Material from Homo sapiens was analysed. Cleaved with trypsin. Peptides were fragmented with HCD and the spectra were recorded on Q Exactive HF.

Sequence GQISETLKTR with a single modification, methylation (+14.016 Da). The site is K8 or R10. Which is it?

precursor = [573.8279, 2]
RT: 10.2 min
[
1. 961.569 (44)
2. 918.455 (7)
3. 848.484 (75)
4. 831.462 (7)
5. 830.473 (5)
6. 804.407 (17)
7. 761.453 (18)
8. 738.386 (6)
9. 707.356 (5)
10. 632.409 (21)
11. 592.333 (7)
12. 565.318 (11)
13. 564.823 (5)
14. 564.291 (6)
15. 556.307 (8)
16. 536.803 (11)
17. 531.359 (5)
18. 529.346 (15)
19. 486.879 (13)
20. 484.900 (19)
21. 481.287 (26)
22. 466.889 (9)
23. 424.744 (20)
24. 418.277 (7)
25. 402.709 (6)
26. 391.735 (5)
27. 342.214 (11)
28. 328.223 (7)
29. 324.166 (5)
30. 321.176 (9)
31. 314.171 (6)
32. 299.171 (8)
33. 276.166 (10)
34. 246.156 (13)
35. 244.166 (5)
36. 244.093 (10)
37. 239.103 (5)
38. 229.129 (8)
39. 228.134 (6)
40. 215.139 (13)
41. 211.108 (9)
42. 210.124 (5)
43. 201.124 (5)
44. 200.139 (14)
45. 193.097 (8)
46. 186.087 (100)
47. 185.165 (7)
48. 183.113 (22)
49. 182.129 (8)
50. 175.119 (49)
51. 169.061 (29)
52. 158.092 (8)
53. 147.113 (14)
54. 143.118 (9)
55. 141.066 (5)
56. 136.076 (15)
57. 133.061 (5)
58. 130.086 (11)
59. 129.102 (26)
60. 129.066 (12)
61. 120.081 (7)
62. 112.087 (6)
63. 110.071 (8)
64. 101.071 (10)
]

The site is K8, and the peptide is written GQISETLK[Methyl]TR. Fits K8, not R10: y1 at 175.119 and y2 at 276.166.

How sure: 0.90
Ion assignments:
175.119: y1
276.166: y2
418.277: y3
531.359: y4
632.409: y5
761.453: y6
848.484: y7
424.744: y7++
961.569: y8
481.287: y8++
186.087: b2
299.171: b3
830.473: y7-H2O
831.462: y7-NH3
536.803: y9-NH3++
169.061: b2-NH3
158.092: a2
564.823: p-H2O++
565.318: p-NH3++
183.113: int. IS-H2O
201.124: int. IS
215.139: int. TL
244.166: int. K[Methyl]T
101.071: Imm-Q
112.087: Imm-R-NH3